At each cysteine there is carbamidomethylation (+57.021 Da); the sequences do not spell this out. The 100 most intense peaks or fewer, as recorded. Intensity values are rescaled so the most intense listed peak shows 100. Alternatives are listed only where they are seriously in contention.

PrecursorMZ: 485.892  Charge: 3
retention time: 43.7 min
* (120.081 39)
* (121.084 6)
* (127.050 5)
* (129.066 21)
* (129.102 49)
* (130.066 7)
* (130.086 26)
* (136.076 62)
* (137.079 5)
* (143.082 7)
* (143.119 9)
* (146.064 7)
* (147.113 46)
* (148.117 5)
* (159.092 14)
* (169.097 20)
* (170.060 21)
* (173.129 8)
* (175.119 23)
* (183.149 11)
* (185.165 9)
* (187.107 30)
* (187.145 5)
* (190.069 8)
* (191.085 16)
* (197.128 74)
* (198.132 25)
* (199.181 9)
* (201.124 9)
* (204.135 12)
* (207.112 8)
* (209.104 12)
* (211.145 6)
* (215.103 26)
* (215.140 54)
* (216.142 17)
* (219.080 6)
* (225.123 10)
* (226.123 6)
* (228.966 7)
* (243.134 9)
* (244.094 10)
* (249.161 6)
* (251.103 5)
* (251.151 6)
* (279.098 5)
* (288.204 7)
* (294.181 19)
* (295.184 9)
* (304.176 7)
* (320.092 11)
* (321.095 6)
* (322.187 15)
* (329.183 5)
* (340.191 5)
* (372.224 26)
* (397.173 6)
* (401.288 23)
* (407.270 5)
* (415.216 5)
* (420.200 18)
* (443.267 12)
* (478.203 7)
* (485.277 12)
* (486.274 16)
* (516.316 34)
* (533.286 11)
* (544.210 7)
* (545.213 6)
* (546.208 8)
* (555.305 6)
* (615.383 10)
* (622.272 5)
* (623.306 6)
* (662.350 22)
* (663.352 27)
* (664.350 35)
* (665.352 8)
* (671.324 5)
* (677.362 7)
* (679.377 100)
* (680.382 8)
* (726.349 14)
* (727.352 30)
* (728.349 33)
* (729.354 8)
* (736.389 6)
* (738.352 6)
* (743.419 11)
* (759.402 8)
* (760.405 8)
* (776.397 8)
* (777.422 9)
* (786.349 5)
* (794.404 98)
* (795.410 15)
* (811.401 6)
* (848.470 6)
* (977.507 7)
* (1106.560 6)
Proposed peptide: MSMEEAITEMRK [very likely]
Elemental formula: C58H102N16O21S3
Order not fixed by the main ion series: M1-S2, T8-R11
Peak identities:
* 129.102 = y1-H2O
* 130.086 = y1-NH3
* 147.113 = y1
* 148.117 = y1+i
* 191.085 = a2
* 219.080 = b2
* 664.350 = y5
* 665.352 = y5+i
* 760.405 = y6-NH3
* 777.422 = y6
* 848.470 = y7
* 977.507 = y8
* 1106.560 = y9

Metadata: The sample: organism: Metallosphaera javensis and Candidatus Micrarchaeota ARM-1; material: whole cells; treatment: co-culture with symbiont ARM-1. Proteolysis: trypsin. Instrument: Orbitrap Exploris 480; fragmentation: HCD.